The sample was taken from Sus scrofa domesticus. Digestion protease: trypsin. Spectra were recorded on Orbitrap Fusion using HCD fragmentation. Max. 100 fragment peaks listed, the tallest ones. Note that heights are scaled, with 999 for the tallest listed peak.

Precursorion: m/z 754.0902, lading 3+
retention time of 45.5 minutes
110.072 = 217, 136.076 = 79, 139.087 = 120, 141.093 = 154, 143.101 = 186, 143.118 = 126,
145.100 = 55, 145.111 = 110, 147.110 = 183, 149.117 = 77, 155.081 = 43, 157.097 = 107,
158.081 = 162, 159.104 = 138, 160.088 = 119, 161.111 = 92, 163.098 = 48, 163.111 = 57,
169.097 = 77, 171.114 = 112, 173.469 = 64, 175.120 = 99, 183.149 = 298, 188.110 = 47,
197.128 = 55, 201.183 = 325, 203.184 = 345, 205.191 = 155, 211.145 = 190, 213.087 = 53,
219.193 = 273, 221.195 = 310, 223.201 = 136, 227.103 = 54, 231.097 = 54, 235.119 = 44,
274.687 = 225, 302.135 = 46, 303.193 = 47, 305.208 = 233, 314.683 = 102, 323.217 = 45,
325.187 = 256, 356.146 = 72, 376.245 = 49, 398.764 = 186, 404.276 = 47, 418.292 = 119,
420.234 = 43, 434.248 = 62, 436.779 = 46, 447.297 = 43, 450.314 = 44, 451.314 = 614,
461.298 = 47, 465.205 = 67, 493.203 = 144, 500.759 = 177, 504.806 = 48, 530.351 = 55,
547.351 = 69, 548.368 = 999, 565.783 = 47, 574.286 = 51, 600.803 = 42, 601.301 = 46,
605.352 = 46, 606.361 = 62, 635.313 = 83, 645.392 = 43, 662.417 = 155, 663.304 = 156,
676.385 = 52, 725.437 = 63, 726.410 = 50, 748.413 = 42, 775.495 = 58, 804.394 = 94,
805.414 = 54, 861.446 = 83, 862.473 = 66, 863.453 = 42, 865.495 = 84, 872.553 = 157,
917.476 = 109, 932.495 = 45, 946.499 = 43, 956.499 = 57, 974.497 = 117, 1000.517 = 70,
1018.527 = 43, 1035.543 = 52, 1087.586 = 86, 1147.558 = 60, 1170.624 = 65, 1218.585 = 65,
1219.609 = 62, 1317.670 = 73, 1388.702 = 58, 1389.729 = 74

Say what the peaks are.
451.314: y1, 548.368: y2, 274.687: y2^2+, 662.417: y3, 775.495: y4, 872.553: y5, 436.779: y5^2+, 171.114: b2, 663.304: b6, 974.497: b9, 1087.586: b10, 1317.670: b12, 1388.702: b13, 645.392: y3-17, 956.499: b9-18, 1170.624: b11-18, 143.118: a2, 635.313: a6, 946.499: a9, 748.413: precursor-17^3+, 302.135: int. TEA, 325.187: int. PLN, 356.146: int. PEE, 493.203: int. PEEH, 110.072: immonium H

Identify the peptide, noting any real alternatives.
  VAPEEHPTLLTEAPLNPK[+304.2054] [almost certain]

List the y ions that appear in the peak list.
y1, y2, y3, y4 and y5.

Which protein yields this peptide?
Actin, alpha skeletal muscle (ACTA1, P68137), residues 98 to 115; it is shared, with other genes numbering 17.